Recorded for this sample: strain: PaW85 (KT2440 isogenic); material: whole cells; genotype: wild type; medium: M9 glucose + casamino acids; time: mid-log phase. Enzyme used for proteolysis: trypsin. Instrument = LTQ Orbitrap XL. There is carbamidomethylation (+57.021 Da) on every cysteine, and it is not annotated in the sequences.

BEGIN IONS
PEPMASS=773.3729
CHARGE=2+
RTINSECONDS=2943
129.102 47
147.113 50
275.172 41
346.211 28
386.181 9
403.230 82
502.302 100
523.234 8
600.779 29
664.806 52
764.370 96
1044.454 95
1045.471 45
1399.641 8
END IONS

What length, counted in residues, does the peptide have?
Length: 16 residues.

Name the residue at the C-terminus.
K = lysine.

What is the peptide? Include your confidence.
GGRDHSTFAN(deam)VGAGAK (0.99)

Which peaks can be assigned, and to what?
129.102 (y1-H2O) | 147.113 (y1) | 275.172 (y3) | 346.211 (y4) | 386.181 (b4) | 403.230 (y5) | 502.302 (y6) | 523.234 (b5) | 600.779 (b12^2+) | 664.806 (b14^2+) | 764.370 (prec-H2O^2+) | 1044.454 (b10) | 1399.641 (b15)

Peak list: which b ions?
b4, b5, b10, b12, b14 and b15.

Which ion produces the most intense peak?
At m/z 502.302 the ion is y6, which denotes the last 6 residues (VGAGAK), charge 1+.

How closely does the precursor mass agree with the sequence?
Theory gives m/z 773.3739; the error is then -1.2 ppm.